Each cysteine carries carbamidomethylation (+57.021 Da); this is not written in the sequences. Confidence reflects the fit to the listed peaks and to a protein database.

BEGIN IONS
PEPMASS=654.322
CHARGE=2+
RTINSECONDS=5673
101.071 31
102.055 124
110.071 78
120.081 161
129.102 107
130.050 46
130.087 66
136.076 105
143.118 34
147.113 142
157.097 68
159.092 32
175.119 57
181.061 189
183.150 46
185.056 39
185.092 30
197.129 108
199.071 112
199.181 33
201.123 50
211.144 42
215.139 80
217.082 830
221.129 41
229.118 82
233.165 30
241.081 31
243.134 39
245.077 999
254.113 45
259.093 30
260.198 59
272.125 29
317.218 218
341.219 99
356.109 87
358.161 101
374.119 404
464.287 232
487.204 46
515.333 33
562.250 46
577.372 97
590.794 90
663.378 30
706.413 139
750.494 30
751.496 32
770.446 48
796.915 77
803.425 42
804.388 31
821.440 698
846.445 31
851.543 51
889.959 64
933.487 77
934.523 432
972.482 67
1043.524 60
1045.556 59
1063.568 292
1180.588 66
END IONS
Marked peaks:
E immonium 102.055
F immonium 120.081
y1-H2O 129.102
y1-NH3 130.087
y1 147.113
ID-CO internal 201.123
EI-CO internal 215.139
a2 217.082
ID internal 229.118
EE-H2O internal 241.081
EI internal 243.134
b2 245.077
EE internal 259.093
y2 260.198
y3 317.218
b3-H2O 356.109
EID internal 358.161
b3 374.119
y4 464.287
b4 487.204
y5 577.372
y6 706.413
y7-H2O 803.425
y7 821.440
y8 934.523
y9-H2O 1045.556
y9 1063.568
Assignment: DEEIDELFGLK - confident, 99%
Modifications: none; Calculated monoisotopic mass: 1306.6293 Da; Intensity explained: 73%; Bond coverage: 9 of 10; Precursor neutral mass: 1306.629 Da; Residues whose order the peaks leave open: D1-E2

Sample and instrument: Origin (species): Methylocystis hydrogenophila. Experimental condition: strain: SC2; material: cells. Digested with trypsin. Data acquired on Q Exactive.